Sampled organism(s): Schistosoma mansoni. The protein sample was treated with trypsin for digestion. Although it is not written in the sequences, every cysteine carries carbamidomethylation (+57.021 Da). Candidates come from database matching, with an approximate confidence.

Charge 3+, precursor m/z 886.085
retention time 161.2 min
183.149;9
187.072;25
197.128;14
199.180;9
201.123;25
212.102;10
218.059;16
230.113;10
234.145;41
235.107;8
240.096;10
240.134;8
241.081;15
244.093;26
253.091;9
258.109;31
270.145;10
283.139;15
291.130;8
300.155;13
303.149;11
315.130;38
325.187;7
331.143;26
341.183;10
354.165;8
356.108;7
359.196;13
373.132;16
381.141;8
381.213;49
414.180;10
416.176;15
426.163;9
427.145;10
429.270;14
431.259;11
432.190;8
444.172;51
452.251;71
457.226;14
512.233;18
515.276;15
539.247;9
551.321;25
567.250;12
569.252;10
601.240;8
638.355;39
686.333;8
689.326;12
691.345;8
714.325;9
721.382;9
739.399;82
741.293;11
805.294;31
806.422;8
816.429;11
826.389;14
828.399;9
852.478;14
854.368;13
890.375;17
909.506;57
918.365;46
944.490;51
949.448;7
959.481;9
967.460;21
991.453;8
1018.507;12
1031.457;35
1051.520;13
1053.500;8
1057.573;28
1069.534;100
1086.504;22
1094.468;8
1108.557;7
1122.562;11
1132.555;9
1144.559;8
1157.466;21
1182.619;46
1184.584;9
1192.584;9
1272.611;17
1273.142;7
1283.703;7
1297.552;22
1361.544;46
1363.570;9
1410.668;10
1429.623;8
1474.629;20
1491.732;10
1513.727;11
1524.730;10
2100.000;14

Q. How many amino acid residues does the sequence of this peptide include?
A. The peptide is 24 residues long.

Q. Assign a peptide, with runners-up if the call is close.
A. ADQEIGM[Oxidation]FSHDNIICGITSVAFSK 0.99

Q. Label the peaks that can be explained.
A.
234.15 → y2
381.21 → y3
452.25 → y4
551.32 → y5
638.36 → y6
739.40 → y7
852.48 → y8
909.51 → y9
1069.53 → y10
1182.62 → y11
2100.00 → y19
187.07 → b2
315.13 → b3
444.17 → b4
1361.54 → b12
1474.63 → b13
721.38 → y7-H2O
1051.52 → y10-H2O
426.16 → b4-H2O
427.15 → b4-NH3
539.25 → b5-H2O
890.38 → b8-H2O
1297.55 → b12-CH4SO
416.18 → a4
218.06 → int(CG)
230.11 → int(QE-CO)
235.11 → int(FS)
240.10 → int(QE-H2O)
244.09 → int(DQ)
253.09 → int(HD)
258.11 → int(QE)
300.16 → int(EIG)
331.14 → int(ICG)
432.19 → int(CGIT)

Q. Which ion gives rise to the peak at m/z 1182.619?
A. The ion y11 gives the peak at m/z 1182.619; it corresponds to the last 11 residues (ICGITSVAFSK), charge 1+.

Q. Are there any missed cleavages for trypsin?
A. None were missed.